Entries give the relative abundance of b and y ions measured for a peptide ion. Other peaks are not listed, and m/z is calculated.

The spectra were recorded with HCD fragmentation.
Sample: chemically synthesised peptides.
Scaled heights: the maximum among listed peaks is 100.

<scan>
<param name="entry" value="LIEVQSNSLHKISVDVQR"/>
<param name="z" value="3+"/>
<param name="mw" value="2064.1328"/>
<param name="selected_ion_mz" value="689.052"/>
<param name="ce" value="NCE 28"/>
<mass_to_charge>175.12 227.18 356.22 402.25 455.29 472.78 517.27 541.31 583.34 616.34 641.37 698.39 703.37 741.90 805.93 816.46 855.47 919.99 944.55 976.53 1081.61</mass_to_charge>
<rel_int>2 25 15 8 3 2 2 4 1 2 2 4 12 23 30 8 38 100 5 6 5</rel_int>
<ion>"y1" "b2" "b3" "y3" "b4" "y8^2+" "y4" "y9^2+" "b5" "y5" "y11^2+" "y12^2+" "y6" "y13^2+" "y14^2+" "y7" "y15^2+" "y16^2+" "y8" "y17^2+" "y9"</ion>
</scan>

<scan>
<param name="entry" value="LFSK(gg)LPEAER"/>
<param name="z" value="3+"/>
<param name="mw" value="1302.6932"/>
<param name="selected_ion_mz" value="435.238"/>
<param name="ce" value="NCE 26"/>
<mass_to_charge>175.12 261.16 295.67 301.15 304.16 352.21 375.20 465.26 478.76 504.24 522.28 590.33 595.81 601.29 703.41 714.38</mass_to_charge>
<rel_int>8 19 2 58 3 5 18 2 6 18 23 15 13 100 14 19</rel_int>
<ion>"y1" "b2" "b4^2+" "y5^2+" "y2" "b5^2+" "y3" "b7^2+" "y7^2+" "y4" "y8^2+" "b4" "y9^2+" "y5" "b5" "y6"</ion>
</scan>

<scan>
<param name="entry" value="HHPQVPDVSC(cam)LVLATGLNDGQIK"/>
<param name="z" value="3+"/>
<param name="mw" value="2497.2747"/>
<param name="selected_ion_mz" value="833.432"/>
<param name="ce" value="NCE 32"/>
<mass_to_charge>147.11 260.20 275.13 300.16 388.26 406.20 445.28 455.73 473.25 499.25 500.24 560.30 579.26 599.30 635.80 674.35 685.34 741.88 777.40 787.43 811.38 827.92 844.45 910.45 945.50 997.48 1016.54 1112.59 1129.62 1157.52 1228.69 1270.60 1369.67</mass_to_charge>
<rel_int>18 14 56 7 6 15 46 41 3 23 9 19 71 76 93 41 70 29 16 24 23 5 89 26 100 20 96 11 80 23 21 21 19</rel_int>
<ion>"y1" "y2" "b2" "b5^2+" "y3" "b7^2+" "y4" "b8^2+" "y9^2+" "b9^2+" "b4" "y5" "b10^2+" "b5" "b11^2+" "y6" "b12^2+" "b13^2+" "b14^2+" "y7" "b7" "b15^2+" "y8" "b8" "y9" "b9" "y10" "y21^2+" "y11" "b10" "y12" "b11" "b12"</ion>
</scan>

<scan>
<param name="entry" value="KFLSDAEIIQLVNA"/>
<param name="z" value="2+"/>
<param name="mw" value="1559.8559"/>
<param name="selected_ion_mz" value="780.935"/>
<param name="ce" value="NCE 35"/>
<mass_to_charge>204.10 276.17 303.17 389.25 396.20 416.25 452.74 476.29 509.28 544.31 573.31 591.31 629.86 662.35 791.39 904.48 1017.56 1145.62 1258.70 1357.77</mass_to_charge>
<rel_int>42 2 10 6 3 2 12 2 12 2 8 8 6 8 48 100 44 43 13 2</rel_int>
<ion>"y2" "b2" "y3" "b3" "b7^2+" "y4" "b8^2+" "b4" "b9^2+" "y5" "b10^2+" "b5" "b11^2+" "b6" "b7" "b8" "b9" "b10" "b11" "b12"</ion>
</scan>

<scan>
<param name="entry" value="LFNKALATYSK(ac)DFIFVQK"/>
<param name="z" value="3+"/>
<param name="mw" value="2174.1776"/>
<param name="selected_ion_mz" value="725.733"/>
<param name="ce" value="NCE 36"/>
<mass_to_charge>147.11 261.16 275.17 374.24 375.20 503.30 521.31 574.33 634.39 687.42 758.46 781.46 859.50 896.49 1022.57 1066.59 1153.63 1316.69</mass_to_charge>
<rel_int>40 59 60 46 28 24 100 39 36 33 37 44 25 75 14 19 27 7</rel_int>
<ion>"y1" "b2" "y2" "y3" "b3" "b4" "y4" "b5" "y5" "b6" "b7" "y6" "b8" "y7" "b9" "y8" "y9" "y10"</ion>
</scan>